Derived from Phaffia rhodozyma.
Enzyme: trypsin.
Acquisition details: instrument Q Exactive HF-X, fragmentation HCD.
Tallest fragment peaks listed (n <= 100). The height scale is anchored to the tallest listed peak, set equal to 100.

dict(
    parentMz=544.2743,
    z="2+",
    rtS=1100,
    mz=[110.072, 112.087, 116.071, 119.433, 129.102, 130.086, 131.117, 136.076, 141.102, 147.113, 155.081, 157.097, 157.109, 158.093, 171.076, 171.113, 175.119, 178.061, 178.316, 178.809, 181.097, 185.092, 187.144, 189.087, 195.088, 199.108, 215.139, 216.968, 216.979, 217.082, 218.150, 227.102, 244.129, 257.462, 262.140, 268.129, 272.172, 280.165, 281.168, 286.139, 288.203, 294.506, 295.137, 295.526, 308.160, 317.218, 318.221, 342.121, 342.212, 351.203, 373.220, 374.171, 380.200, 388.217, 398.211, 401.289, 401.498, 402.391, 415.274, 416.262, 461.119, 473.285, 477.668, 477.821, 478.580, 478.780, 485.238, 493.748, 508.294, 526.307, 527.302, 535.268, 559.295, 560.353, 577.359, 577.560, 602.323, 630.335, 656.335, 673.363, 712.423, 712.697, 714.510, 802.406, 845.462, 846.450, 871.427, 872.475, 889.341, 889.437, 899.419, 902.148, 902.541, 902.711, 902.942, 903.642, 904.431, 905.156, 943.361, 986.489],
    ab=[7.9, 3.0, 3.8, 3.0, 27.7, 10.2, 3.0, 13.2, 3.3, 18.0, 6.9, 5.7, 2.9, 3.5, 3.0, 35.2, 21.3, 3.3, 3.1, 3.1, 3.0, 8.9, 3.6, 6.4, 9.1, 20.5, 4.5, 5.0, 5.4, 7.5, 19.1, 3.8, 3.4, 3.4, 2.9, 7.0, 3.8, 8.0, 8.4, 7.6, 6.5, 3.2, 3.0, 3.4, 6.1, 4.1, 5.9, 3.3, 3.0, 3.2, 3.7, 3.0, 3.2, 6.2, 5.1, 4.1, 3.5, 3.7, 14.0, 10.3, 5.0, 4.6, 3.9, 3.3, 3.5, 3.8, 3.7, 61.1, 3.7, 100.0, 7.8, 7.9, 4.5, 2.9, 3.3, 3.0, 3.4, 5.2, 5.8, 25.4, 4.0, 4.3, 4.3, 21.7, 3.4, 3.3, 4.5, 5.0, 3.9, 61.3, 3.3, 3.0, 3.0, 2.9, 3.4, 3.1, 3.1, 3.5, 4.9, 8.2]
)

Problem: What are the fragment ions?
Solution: Imm-R-NH3 = 112.087 | y1-H2O = 157.109 | y1-NH3 = 158.093 | a2 = 171.113 | y1 = 175.119 | b2-H2O = 181.097 | b2 = 199.108 | b3-H2O = 268.129 | b3 = 286.139 | y2 = 288.203 | y3 = 416.262 | y8-NH3 2+ = 485.238 | y8 2+ = 493.748 | precursor-H2O 2+ = 535.268 | y5-NH3 = 656.335 | y5 = 673.363 | y6 = 802.406 | y7-H2O = 871.427 | y7 = 889.437 | y8 = 986.489

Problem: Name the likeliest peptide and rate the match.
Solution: TPSEQEQLR
Match confidence: 99%
Other candidates: nothing close

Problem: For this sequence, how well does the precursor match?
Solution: The calculated m/z equals 544.2726; accordingly, the error equals +3.2 ppm.

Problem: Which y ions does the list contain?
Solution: y1, y2, y3, y5, y6, y7 and y8.